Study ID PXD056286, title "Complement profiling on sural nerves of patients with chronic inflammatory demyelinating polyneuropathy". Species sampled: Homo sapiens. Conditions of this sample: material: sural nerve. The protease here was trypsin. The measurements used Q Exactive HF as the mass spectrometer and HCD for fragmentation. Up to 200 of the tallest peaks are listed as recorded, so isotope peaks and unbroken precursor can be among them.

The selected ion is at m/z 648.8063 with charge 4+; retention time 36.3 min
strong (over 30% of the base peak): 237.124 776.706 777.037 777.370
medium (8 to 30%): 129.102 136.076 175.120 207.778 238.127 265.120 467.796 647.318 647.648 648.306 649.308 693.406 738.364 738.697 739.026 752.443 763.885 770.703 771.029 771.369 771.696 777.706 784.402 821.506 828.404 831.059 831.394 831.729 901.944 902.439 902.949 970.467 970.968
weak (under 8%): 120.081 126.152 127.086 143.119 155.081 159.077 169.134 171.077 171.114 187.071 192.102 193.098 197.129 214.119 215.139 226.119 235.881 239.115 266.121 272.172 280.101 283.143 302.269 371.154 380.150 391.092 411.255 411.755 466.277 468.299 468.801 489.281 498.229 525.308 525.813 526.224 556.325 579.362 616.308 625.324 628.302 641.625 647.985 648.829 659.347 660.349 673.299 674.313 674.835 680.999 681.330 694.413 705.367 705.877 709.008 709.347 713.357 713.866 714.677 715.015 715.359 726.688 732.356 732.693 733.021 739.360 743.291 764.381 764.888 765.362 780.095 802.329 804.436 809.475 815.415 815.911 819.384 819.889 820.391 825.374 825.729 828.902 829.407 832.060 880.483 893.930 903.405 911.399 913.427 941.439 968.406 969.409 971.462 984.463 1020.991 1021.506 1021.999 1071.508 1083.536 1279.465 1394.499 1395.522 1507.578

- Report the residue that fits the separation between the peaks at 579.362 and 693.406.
  The separation is 114.044, consistent with asparagine (N) at residue mass 114.043.

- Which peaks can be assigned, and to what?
  175.120 (y1), 466.277 (y3), 579.362 (y4), 693.406 (y5), 821.506 (y6), 411.255 (y6 2+), 467.796 (y7 2+), 525.308 (y8 2+), 713.357 (y11 2+), 763.885 (y12 2+), 828.404 (y13 2+), 901.944 (y14 2+), 970.467 (y15 2+), 1020.991 (y16 2+), 680.999 (y16 3+), 1071.508 (y17 2+), 714.677 (y17 3+), 738.364 (y18 3+), 776.706 (y19 3+), 831.059 (y20 3+), 265.120 (b2), 380.150 (b3), 819.889 (y13-NH3 2+), 237.124 (a2), 159.077 (int(DA-CO)), 187.071 (int(DA)), 239.115 (int(TH)), 391.092 (int(C[Carbamidomethyl]DD)), 120.081 (Imm-F), 136.076 (Imm-Y), 238.127 (a2 13C), 266.121 (b2 13C), 411.755 (y6 2+ 13C), 468.299 (y7 2+ 13C), 468.801 (y7 2+ 13C2), 525.813 (y8 2+ 13C), 681.330 (y16 3+ 13C), 694.413 (y5 13C), 715.015 (y17 3+ 13C), 738.697 (y18 3+ 13C), 739.026 (y18 3+ 13C2), 739.360 (y18 3+ 13C3), 764.381 (y12 2+ 13C), 764.888 (y12 2+ 13C2), 777.037 (y19 3+ 13C), 777.370 (y19 3+ 13C2), 777.706 (y19 3+ 13C3), 820.391 (y13-NH3 2+ 13C), 828.902 (y13 2+ 13C), 829.407 (y13 2+ 13C2), 831.394 (y20 3+ 13C), 831.729 (y20 3+ 13C2), 832.060 (y20 3+ 13C3), 902.439 (y14 2+ 13C), 970.968 (y15 2+ 13C), 971.462 (y15 2+ 13C2)

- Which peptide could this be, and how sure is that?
  #1 TYDATTHFETTC[Carbamidomethyl]DDIKNIYKR (prob. 99%)

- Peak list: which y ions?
  y1, y3, y4, y5, y6, y7, y8, y11, y12, y13, y14, y15, y16, y17, y18, y19 and y20.